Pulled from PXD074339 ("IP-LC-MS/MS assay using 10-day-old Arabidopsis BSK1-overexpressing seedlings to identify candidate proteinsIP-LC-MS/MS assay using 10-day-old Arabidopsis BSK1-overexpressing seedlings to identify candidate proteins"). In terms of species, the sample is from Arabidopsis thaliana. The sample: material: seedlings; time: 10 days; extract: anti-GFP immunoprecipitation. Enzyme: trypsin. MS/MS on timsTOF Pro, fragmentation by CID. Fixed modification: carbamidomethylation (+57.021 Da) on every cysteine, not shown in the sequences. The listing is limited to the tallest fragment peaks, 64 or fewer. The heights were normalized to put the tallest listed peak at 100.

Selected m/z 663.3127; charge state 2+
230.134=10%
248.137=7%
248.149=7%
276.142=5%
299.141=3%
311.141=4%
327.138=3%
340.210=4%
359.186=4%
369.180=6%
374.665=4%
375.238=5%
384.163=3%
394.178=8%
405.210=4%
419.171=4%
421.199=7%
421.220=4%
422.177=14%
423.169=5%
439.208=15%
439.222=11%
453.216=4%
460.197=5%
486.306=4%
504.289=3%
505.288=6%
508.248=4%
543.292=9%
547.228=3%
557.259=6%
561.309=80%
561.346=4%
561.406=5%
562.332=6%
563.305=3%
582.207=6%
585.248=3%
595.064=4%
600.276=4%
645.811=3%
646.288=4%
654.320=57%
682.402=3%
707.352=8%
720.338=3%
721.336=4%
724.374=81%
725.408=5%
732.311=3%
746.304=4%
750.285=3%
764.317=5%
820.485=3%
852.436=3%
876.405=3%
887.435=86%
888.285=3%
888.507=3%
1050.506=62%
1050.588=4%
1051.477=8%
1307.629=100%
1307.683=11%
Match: QFYYYGESLR 0.99
Modifications: none; Molecular formula: C63H84N14O18; Monoisotopic mass: 1324.6088 Da; Precursor mass error: +1.5 ppm; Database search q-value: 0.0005; Observed mass: 1324.611 Da
Ions assigned:
230.134=10% ?
248.137=7% ?
248.149=7% ?
276.142=5% b2
299.141=3% ?
311.141=4% internal-FY
327.138=3% internal-YY
340.210=4% ?
359.186=4% ?
369.180=6% ?
374.665=4% ?
375.238=5% y3
384.163=3% internal-YYG
394.178=8% ?
405.210=4% ?
419.171=4% ?
421.199=7% b3-H2O
421.220=4% ?
422.177=14% b3-NH3
423.169=5% ?
439.208=15% b3
439.222=11% ?
453.216=4% ?
460.197=5% ?
486.306=4% ?
504.289=3% y4
505.288=6% ?
508.248=4% ?
543.292=9% y5-H2O
547.228=3% internal-YYYG
557.259=6% ?
561.309=80% y5
561.346=4% ?
561.406=5% ?
562.332=6% ?
563.305=3% ?
582.207=6% ?
585.248=3% b4-NH3
595.064=4% ?
600.276=4% ?
645.811=3% ?
646.288=4% ?
654.320=57% p-H2O 2+
682.402=3% ?
707.352=8% y6-NH3
720.338=3% ?
721.336=4% ?
724.374=81% y6
725.408=5% ?
732.311=3% ?
746.304=4% ?
750.285=3% ?
764.317=5% ?
820.485=3% ?
852.436=3% ?
876.405=3% ?
887.435=86% y7
888.285=3% ?
888.507=3% ?
1050.506=62% y8
1050.588=4% ?
1051.477=8% ?
1307.629=100% ?
1307.683=11% ?